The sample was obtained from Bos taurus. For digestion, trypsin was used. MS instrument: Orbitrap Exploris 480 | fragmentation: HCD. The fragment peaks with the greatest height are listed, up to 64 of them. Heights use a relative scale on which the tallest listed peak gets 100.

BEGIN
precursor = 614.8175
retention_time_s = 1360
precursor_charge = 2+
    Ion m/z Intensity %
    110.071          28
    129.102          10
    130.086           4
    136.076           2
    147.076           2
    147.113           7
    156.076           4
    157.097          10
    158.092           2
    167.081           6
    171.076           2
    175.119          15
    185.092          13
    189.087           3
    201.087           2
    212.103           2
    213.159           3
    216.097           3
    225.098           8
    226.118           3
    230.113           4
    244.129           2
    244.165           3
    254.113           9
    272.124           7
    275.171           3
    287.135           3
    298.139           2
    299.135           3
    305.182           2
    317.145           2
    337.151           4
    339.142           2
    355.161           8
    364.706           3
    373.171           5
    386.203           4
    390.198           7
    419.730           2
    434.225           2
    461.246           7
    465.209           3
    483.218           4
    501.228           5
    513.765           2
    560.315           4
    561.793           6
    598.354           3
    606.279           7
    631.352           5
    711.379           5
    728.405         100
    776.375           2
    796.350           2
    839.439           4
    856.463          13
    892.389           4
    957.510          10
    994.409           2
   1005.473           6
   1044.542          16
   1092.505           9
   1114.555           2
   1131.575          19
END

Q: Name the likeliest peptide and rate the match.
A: PSSTQPAVSQAR (confidence 0.99)

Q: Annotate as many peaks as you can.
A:
- y7, 728.405
- y11, 1131.575
- y10, 1044.542
- y1, 175.119
- b2, 185.092
- y8, 856.463
- y9, 957.510
- a2, 157.097
- b3-H2O, 254.113
- b4-H2O, 355.161
- y4, 461.246
- b3, 272.124
- b2-H2O, 167.081
- y6, 631.352
- b5, 501.228
- y7-NH3, 711.379
- b4, 373.171
- y8-NH3, 839.439
- AVSQ internal, 386.203
- y5, 560.315
- b5-H2O, 483.218
- TQ internal, 230.113
- SQA internal, 287.135
- y7^2+, 364.706
- STQ-H2O internal, 299.135
- QP internal, 226.118
- SQ internal, 216.097
- ST internal, 189.087
- ST-H2O internal, 171.076
- TQ-H2O internal, 212.103
- y11-NH3, 1114.555
- a3, 244.129
- y8-H2O^2+, 419.730
- y1-NH3, 158.092
- STQ internal, 317.145
- y10-H2O^2+, 513.765

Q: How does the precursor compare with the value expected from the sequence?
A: Using the theoretical m/z of 614.8177, one obtains an error of -0.3 ppm.

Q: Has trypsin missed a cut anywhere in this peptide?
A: None present.